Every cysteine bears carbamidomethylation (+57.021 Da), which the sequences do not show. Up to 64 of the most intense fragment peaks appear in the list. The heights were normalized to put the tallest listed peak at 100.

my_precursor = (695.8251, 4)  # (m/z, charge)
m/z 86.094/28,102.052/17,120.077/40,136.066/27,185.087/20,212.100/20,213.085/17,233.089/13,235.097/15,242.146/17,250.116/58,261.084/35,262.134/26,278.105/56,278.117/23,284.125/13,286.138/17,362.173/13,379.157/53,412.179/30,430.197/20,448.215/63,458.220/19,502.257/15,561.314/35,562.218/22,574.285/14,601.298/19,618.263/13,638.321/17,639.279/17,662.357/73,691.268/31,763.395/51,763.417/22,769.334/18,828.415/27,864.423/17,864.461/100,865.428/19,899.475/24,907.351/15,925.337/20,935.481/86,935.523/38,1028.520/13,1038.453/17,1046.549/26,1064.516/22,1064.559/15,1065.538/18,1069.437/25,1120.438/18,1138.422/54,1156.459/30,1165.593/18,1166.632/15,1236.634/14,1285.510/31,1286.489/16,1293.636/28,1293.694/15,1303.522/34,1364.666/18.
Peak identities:
- 448.215: y3 +WDK
- 561.314: y4 +L
- 662.357: y5 +T
- 763.395: y6 +T
- 864.461: y7 +T
- 935.481: y8 +A
- 1064.516: y9 +E
- 1165.593: y10 +T
- 1236.634: y11 +A
- 1293.636: y12 +G
- 1364.666: y13 +A
- 278.117: b2 +NY
- 379.157: b3 +T
- 639.279: b5 +PY
- 1069.437: b9
- 1156.459: b10 +S
- 1303.522: b11 +F
- 574.285: y10-H2O 2+
- 638.321: y12-H2O 2+
- 261.084: b2-NH3
- 1138.422: b10-H2O
- 1285.510: b11-H2O
- 1286.489: b11-NH3
- 250.116: a2
- 362.173: int YTP
- 562.218: int PYEGD
- 86.094: Imm-L/I
Ranking:
1. NYTPYEGDESFLAGATEATTTLWDK | 0.99
Molecular formula: C124H178N28O45
Theoretical neutral mass: 2779.2501 Da
Precursor error: +7.6 ppm
Share of listed intensity explained: 56%
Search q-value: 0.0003
Protein: Formate acetyltransferase 1 (pflB, P09373)
Precursor neutral mass: 2779.271 Da
Residues the ladder does not order: N1-Y2, P4-Y5, E6-E9, W23-K25

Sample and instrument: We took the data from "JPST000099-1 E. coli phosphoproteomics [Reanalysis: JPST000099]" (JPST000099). Species of origin: Escherichia coli. Sample conditions: extract: phosphopeptide enrichment. Digestion enzyme: trypsin. Instrument | TripleTOF 5600.